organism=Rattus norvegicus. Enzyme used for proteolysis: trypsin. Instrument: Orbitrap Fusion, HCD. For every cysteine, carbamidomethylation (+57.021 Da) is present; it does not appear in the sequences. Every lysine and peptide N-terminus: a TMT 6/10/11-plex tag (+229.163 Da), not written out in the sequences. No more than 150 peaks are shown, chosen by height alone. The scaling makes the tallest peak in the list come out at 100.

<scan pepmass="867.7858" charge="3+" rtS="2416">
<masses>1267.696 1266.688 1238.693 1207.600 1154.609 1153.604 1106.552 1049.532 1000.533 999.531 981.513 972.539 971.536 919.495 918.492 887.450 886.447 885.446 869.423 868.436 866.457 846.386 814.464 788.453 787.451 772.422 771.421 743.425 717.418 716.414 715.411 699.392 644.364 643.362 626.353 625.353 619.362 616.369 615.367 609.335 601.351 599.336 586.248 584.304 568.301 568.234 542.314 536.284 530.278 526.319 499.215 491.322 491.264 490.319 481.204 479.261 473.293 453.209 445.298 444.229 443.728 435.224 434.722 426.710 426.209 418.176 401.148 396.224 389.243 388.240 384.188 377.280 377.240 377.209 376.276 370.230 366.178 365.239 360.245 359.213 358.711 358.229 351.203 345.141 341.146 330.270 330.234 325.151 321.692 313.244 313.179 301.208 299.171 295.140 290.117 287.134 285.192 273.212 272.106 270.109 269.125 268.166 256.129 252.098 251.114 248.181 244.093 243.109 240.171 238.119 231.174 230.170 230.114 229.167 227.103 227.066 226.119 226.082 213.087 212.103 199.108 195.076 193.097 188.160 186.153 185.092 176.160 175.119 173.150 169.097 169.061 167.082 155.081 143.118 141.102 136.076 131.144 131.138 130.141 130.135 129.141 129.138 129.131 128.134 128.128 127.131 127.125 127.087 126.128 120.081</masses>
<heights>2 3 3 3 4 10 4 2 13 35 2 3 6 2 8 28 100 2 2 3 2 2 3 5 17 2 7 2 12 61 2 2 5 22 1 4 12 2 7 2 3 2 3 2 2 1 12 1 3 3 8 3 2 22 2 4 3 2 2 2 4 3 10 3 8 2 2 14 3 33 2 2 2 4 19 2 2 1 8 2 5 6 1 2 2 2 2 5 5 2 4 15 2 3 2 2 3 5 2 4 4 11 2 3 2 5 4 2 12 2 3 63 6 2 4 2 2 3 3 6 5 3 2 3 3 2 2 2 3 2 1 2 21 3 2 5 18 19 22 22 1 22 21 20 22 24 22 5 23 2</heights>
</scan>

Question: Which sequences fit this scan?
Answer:
1. ASPGTQDLPGIQTGMMAPENK 99%

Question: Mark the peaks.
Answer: 376.276: y1+; 490.319: y2+; 619.362: y3+; 716.414: y4+; 358.711: y4++; 787.451: y5+; 918.492: y6+; 1049.532: y7+; 1106.552: y8+; 1207.600: y9+; 301.208: b1+; 388.240: b2+; 542.314: b4+; 643.362: b5+; 771.421: b6+; 886.447: b7+; 999.531: b8+; 1153.604: b10+; 1266.688: b11+; 473.293: y2-NH3+; 601.351: y3-H2O+; 699.392: y4-NH3+; 370.230: b2-H2O+; 625.353: b5-H2O+; 869.423: b7-NH3+; 981.513: b8-H2O+; 273.212: a1+; 360.245: a2+; 615.367: a5+; 743.425: a6+; 971.536: a8+; 1238.693: a11+; 127.087: PG-CO internal; 141.102: AP-CO internal; 155.081: PG internal; 167.082: SP-H2O internal; 169.097: AP internal; 185.092: SP internal; 199.108: PE-CO internal; 212.103: TQ-H2O internal; 227.103: PE internal; 230.114: TQ internal; 238.119: PGT-H2O internal; 244.093: QD internal; 256.129: PGT internal; 268.166: LPG internal; 269.125: GTQ-H2O internal; 272.106: TGM-H2O internal; 287.134: GTQ internal; 290.117: TGM internal; 299.171: GIQ internal; 341.146: PEN internal; 345.141: TQD internal; 384.188: PGTQ internal; 396.224: PGIQ internal; 418.176: QTGM internal; 499.215: PGTQD internal; 230.170: cleaved tag; 126.128: tag reporter; 127.125: tag reporter; 127.131: tag reporter; 128.128: tag reporter; 128.134: tag reporter; 129.131: tag reporter; 129.138: tag reporter; 129.141: tag reporter; 130.135: tag reporter; 130.141: tag reporter; 131.138: tag reporter; 131.144: tag reporter; 231.174: cleaved tag iso1; 359.213: y4++ iso1; 377.280: y1+ iso1; 389.243: b2+ iso1; 491.322: y2+ iso1; 616.369: a5+ iso1; 626.353: b5-H2O+ iso1; 644.364: b5+ iso1; 717.418: y4+ iso1; 772.422: b6+ iso1; 788.453: y5+ iso1; 887.450: b7+ iso1; 919.495: y6+ iso1; 972.539: a8+ iso1; 1000.533: b8+ iso1; 1154.609: b10+ iso1; 1267.696: b11+ iso1

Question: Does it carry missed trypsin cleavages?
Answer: No.